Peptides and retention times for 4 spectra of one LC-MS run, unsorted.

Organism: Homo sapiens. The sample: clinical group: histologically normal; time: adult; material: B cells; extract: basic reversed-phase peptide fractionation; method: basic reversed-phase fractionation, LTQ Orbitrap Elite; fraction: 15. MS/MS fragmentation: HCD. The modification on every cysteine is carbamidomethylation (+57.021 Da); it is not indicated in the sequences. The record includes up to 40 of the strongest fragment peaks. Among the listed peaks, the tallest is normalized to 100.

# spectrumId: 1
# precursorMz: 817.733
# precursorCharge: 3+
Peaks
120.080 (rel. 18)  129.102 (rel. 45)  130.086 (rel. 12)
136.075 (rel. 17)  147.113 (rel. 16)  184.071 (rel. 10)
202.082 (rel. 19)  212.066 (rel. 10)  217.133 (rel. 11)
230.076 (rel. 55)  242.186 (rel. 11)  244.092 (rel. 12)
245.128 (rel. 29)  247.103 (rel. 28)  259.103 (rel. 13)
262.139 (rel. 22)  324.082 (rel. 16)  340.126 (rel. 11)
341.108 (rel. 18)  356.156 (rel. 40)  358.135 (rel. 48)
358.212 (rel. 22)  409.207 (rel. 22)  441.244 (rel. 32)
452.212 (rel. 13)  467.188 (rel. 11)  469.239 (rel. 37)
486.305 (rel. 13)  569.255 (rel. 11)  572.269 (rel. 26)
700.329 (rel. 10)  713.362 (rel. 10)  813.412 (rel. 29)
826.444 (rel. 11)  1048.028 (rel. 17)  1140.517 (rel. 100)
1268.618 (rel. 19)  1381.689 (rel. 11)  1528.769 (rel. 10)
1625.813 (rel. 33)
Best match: NDQPSGNLPFLKPDDIQYFDK (high)
Assigned peaks:
y1 147.113
y2 262.139
y3 409.207
y4 572.269
y5 700.329
y6 813.412
y9 1140.517
y10 1268.618
y11 1381.689
y12 1528.769
y13 1625.813
b2 230.076
b3 358.135
y1-H2O 129.102
y1-NH3 130.086
b2-H2O 212.066
b3-H2O 340.126
b3-NH3 341.108
a2 202.082
int PF-CO 217.133
int LK 242.186
int DQ 244.092
int PF 245.128
int SGN 259.103
int PSGN 356.156
int LPF 358.212
int PSGNL 469.239
int PFLK 486.305
int PDDIQ 569.255
Imm-F 120.080
Imm-Y 136.075
RT: 76.5 min

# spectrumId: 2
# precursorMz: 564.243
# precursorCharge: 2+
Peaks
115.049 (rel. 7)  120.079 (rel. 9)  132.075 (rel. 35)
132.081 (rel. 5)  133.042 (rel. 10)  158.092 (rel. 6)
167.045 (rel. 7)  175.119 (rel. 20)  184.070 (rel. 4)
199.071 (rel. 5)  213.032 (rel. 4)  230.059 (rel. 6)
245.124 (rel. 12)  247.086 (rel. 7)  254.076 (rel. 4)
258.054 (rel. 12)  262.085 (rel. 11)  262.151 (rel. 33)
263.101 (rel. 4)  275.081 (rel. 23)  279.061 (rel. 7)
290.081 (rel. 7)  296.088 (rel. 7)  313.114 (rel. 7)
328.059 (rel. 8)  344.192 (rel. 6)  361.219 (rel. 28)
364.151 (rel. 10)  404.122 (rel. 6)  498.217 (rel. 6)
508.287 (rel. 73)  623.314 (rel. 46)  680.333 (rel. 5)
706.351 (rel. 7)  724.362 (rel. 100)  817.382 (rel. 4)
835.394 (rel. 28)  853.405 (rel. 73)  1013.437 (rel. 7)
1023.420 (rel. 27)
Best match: NCETDFVSR (high)
Assigned peaks:
y1 175.119
y2 262.151
y3 361.219
y4 508.287
y5 623.314
y6 724.362
y7 853.405
y8 1013.437
b2 275.081
b3 404.122
y1-NH3 158.092
y2-NH3 245.124
y3-NH3 344.192
y6-H2O 706.351
y7-H2O 835.394
y8-H2O++ 498.217
b2-NH3 258.054
a2 247.086
int CE-CO 262.085
int DF 263.101
int CE 290.081
int TDF 364.151
Imm-F 120.079
Imm-C(cam) 133.042
RT: 32.2 min

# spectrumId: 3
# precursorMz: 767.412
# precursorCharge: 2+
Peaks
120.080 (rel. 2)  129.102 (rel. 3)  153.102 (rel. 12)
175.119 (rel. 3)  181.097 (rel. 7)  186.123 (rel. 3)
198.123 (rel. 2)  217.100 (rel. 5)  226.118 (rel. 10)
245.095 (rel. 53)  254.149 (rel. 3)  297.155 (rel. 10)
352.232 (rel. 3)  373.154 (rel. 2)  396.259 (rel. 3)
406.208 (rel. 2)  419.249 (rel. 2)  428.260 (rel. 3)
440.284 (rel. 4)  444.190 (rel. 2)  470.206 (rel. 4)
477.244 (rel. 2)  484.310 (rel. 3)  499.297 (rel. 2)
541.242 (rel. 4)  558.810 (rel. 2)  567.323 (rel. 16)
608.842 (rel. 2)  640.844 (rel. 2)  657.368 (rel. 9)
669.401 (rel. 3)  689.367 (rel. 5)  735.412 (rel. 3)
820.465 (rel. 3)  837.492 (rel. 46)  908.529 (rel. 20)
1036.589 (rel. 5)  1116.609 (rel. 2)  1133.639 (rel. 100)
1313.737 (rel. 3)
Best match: GVPM(ox)PQAPAGLAGPVR (high)
Assigned peaks:
y1 175.119
y4 428.260
y5 499.297
y7 669.401
y9 837.492
y9++ 419.249
y10 908.529
y11 1036.589
y12 1133.639
y12++ 567.323
y13++ 640.844
y14++ 689.367
b3 254.149
y9-NH3 820.465
y12-NH3 1116.609
y12-NH3++ 558.810
y13-CH4SO++ 608.842
y14-CH4SO 1313.737
y14-CH4SO++ 657.368
a2 129.102
prec-CH4SO++ 735.412
int PQ-CO 198.123
int PM(ox)-CO 217.100
int PQ 226.118
int PM(ox) 245.095
int PQA 297.155
int M(ox)PQ 373.154
int M(ox)PQA 444.190
int PM(ox)PQ 470.206
int PM(ox)PQA 541.242
RT: 48.9 min

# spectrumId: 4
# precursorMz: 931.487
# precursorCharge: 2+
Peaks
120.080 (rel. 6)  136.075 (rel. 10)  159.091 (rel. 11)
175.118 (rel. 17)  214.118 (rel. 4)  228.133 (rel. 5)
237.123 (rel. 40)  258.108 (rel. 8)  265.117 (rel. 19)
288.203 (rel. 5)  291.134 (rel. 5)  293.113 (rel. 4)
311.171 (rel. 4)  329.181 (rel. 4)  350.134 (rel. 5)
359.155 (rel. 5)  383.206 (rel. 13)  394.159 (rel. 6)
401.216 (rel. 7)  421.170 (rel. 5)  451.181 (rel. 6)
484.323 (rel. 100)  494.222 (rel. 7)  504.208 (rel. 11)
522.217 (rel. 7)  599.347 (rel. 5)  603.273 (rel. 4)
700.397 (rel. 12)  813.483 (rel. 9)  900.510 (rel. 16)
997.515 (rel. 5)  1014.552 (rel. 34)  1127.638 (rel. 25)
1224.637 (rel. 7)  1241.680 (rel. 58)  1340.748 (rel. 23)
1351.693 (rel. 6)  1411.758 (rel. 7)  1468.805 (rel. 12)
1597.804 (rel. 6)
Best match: TYEGAVNLNSITDPVLR (high)
Assigned peaks:
y1 175.118
y2 288.203
y4 484.323
y5 599.347
y6 700.397
y7 813.483
y8 900.510
y9 1014.552
y10 1127.638
y11 1241.680
y12 1340.748
y14 1468.805
b2 265.117
b3 394.159
b4 451.181
b5 522.217
b5-H2O 504.208
b6-H2O 603.273
a2 237.123
a5 494.222
int VN 214.118
int NL 228.133
int EGA 258.108
int YE 293.113
int YEG 350.134
int YEGA 421.170
Imm-Y 136.075
RT: 71.1 min